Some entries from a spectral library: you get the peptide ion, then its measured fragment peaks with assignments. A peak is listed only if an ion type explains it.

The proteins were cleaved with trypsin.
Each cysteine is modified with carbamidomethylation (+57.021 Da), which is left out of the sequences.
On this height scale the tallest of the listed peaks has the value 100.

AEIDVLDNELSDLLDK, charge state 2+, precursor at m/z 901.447
173.097 [100] = a2
201.083 [56] = b2
262.149 [65] = y2
316.154 [74] = internal LSD
357.180 [74] = internal NEL
359.118 [53] = internal DNE
375.232 [62] = y3
429.197 [86] = b4
443.215 [74] = internal DVLD
488.326 [86] = y4
690.368 [25] = y6
803.433 [56] = y7
1046.531 [74] = y9
1143.542 [28] = y10-H2O
1161.584 [40] = y10
1256.643 [37] = y11-H2O
1274.599 [62] = y11
1373.749 [28] = y12
Reliability: 0.99

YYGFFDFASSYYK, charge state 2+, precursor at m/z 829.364
120.080 [10] = F immonium
136.072 [69] = a1
299.134 [100] = a2
310.182 [10] = y2
327.130 [24] = b2
384.152 [11] = b3
410.164 [10] = internal FFD
482.224 [8] = y8-NH3(2+)
555.255 [10] = y9-H2O(2+)
560.270 [8] = y4
647.304 [17] = y5
718.358 [18] = y6
865.409 [25] = y7
980.432 [25] = y8
1127.511 [36] = y9
1274.560 [11] = y10
1331.580 [23] = y11
Reliability: 0.99